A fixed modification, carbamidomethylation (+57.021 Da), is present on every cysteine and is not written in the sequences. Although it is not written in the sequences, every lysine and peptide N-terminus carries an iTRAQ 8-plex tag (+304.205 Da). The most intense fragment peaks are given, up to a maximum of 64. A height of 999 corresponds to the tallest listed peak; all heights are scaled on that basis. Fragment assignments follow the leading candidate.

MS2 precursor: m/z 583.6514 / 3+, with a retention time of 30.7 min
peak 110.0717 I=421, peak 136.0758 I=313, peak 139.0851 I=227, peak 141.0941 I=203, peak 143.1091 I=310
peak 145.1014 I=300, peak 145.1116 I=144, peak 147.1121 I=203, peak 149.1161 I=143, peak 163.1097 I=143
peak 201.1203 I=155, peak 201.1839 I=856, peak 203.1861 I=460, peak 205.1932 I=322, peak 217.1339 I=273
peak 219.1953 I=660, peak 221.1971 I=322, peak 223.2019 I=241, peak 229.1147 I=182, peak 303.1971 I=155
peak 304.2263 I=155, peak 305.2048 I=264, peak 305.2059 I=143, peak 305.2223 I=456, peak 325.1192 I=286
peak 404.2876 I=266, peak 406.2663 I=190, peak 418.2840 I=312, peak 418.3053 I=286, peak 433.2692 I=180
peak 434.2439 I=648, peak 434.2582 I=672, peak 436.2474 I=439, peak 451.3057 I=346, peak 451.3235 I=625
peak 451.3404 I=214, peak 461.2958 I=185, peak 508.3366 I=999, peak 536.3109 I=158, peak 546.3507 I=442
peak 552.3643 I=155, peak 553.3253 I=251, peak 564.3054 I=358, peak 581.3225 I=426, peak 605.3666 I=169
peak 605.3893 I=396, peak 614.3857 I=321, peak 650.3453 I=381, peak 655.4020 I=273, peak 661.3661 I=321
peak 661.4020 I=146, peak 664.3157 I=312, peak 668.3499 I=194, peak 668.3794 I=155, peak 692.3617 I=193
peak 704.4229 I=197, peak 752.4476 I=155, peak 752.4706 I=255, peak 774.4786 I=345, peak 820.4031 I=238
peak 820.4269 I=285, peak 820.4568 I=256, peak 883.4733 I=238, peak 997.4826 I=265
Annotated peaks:
* 451.3235 = y1 +K
* 614.3857 = y2 +Y
* 436.2474 = b1 +M
* 564.3054 = b2 +Q
* 692.3617 = b3 +Q
* 820.4269 = b5 +AG
* 536.3109 = a2
* 136.0758 = Y immonium
Best candidate: MQQAGMALYK
Confidence: 0.90
Modified residues: only the fixed ones
Chemical formula: C63[13C]14H129N19[15N]2O20S2
Theoretical neutral mass: 1747.9575 Da
Mass error: -14.3 ppm
Share of listed intensity explained: 14%
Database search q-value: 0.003
Organism: Felis catus
Residues whose order the peaks leave open: A4-G5, M6-L8

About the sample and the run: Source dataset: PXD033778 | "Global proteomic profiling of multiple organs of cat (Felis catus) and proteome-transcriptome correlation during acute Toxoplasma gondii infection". The sample comes from Felis catus. Conditions of this sample: time: 7 days post-infection. Proteolysis was carried out with trypsin. Which instrument? TripleTOF 5600.